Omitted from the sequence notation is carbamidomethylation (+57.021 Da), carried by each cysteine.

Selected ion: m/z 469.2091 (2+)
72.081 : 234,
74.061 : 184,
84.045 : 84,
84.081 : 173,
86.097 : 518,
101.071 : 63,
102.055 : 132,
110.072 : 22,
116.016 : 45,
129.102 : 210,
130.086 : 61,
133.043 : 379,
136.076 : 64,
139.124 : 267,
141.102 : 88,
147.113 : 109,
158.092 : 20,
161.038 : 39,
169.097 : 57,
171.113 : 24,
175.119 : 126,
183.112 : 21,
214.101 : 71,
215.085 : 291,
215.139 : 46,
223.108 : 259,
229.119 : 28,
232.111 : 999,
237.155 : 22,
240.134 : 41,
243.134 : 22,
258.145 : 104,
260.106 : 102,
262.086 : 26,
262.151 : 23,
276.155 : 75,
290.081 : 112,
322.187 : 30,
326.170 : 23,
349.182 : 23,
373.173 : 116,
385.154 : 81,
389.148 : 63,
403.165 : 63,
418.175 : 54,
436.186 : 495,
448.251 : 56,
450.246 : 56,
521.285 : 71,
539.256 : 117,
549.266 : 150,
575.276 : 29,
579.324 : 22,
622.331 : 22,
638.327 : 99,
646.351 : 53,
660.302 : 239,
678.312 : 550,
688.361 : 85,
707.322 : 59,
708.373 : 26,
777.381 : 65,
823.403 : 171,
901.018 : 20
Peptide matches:
1. CVEICEK - firm
Modified residues: only the fixed ones
Mass error: -0.9 ppm
Share of listed intensity explained: 65%
Cleavages seen: 6 of 6
From protein: Stress-induced-phosphoprotein 1 (G4VPU9)
Location: 59-65
Species: Schistosoma mansoni
Neutral mass: 936.404 Da
Stretches of unproven order: none
Annotated peaks: 72.081 (imm. V), 84.045 (imm. E-H2O), 84.081 (imm. K-NH3), 86.097 (imm. L/I), 102.055 (imm. E), 129.102 (y1-H2O), 130.086 (y1-NH3), 133.043 (a1), 147.113 (y1), 215.139 (int(EI-CO)), 229.119 (int(VE)), 232.111 (a2), 243.134 (int(EI)), 258.145 (y2-H2O), 260.106 (b2), 262.086 (int(CE-CO)), 276.155 (y2), 290.081 (int(CE)), 385.154 (int(EIC-H2O)), 389.148 (b3), 403.165 (int(EIC)), 418.175 (y3-H2O), 436.186 (y3), 549.266 (y4), 660.302 (y5-H2O), 678.312 (y5), 777.381 (y6)

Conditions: Sample origin: Schistosoma mansoni. Conditions of this sample: material: esophageal fragment; time: adult, 45 days after mouse infection. Proteins were subjected to digestion with trypsin.